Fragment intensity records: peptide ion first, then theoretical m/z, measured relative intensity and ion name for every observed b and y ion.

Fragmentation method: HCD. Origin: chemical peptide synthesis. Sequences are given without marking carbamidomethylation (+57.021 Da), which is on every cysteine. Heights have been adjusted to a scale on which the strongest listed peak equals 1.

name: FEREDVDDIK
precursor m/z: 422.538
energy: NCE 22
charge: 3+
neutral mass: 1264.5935
147.113 [0.18] (y1)
245.629 [0.02] (y4(2+))
260.197 [0.89] (y2)
277.118 [0.08] (b2)
281.635 [0.03] (b4(2+))
295.163 [0.02] (y5(2+))
339.148 [0.30] (b5(2+))
375.224 [0.06] (y3)
388.682 [0.08] (b6(2+))
417.198 [0.03] (y7(2+))
433.219 [0.03] (b3)
446.196 [0.17] (b7(2+))
490.251 [0.38] (y4)
495.249 [0.39] (y8(2+))
503.709 [0.48] (b8(2+))
559.770 [1.00] (y9(2+))
562.262 [0.04] (b4)
589.319 [0.09] (y5)
677.289 [0.28] (b5)
704.346 [0.03] (y6)
776.357 [0.07] (b6)
891.384 [0.04] (b7)
1006.411 [0.06] (b8)

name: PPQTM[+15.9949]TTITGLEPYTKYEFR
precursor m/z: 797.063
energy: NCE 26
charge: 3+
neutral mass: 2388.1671
322.187 [0.27] (y2)
552.280 [0.91] (y8(2+))
614.293 [0.09] (y4)
616.801 [0.09] (y9(2+))
773.350 [0.09] (b7)
843.436 [0.09] (y6)
886.434 [0.18] (b8)
987.482 [0.09] (b9)
1006.499 [0.09] (y7)
1034.501 [0.18] (b18(2+))
1044.503 [0.36] (b10)
1103.552 [1.00] (y8)
1157.587 [0.18] (b11)
1232.595 [0.18] (y9)
1286.630 [0.36] (b12)

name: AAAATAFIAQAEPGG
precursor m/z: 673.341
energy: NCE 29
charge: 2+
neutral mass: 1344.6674
133.061 [0.03] (y2)
143.081 [0.05] (b2)
214.119 [0.05] (b3)
230.114 [1.00] (y3)
285.156 [0.03] (b4)
359.156 [0.02] (y4)
386.203 [0.04] (b5)
457.241 [0.04] (b6)
604.309 [0.08] (b7)
629.289 [0.02] (y7)
717.393 [0.06] (b8)
788.430 [0.03] (b9)
916.489 [0.03] (b10)
987.526 [0.04] (b11)
1116.568 [0.02] (b12)

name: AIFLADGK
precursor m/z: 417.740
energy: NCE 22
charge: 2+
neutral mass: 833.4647
185.128 [0.34] (b2)
204.134 [0.07] (y2)
319.161 [0.04] (y3)
325.679 [0.16] (y6(2+))
332.197 [0.08] (b3)
382.221 [0.03] (y7(2+))
390.198 [0.18] (y4)
503.282 [0.18] (y5)
650.351 [1.00] (y6)

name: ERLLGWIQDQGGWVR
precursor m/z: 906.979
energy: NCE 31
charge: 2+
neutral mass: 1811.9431
175.119 [0.36] (y1)
286.151 [0.10] (b2)
399.235 [0.03] (b3)
517.288 [0.03] (y4)
574.310 [0.03] (y5)
702.368 [1.00] (y6)
755.420 [0.09] (b6)
817.395 [0.08] (y7)
842.458 [0.43] (y14(2+))
868.504 [0.05] (b7)
945.454 [0.15] (y8)
996.562 [0.04] (b8)
1058.538 [0.09] (y9)
1111.589 [0.80] (b9)
1244.617 [0.04] (y10)
1301.639 [0.19] (y11)
1414.723 [0.04] (y12)
1527.807 [0.09] (y13)
1638.839 [0.04] (b14)

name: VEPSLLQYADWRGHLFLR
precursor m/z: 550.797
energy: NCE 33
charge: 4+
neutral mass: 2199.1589
175.119 [0.13] (y1)
229.118 [0.30] (b2)
288.203 [0.04] (y2)
362.210 [0.12] (y8(3+))
413.203 [0.01] (b4)
424.232 [0.02] (y10(3+))
435.271 [0.08] (y3)
449.772 [0.01] (y7(2+))
478.586 [0.01] (y11(3+))
526.287 [0.04] (b5)
542.812 [1.00] (y8(2+))
548.355 [0.03] (y4)
600.325 [0.20] (y9(2+))
635.844 [0.29] (y10(2+))
658.023 [0.13] (y16(3+))
717.375 [0.54] (y11(2+))
742.436 [0.06] (y6)
781.405 [0.44] (y12(2+))
837.947 [0.41] (y13(2+))
894.489 [0.23] (y14(2+))
938.005 [0.32] (y15(2+))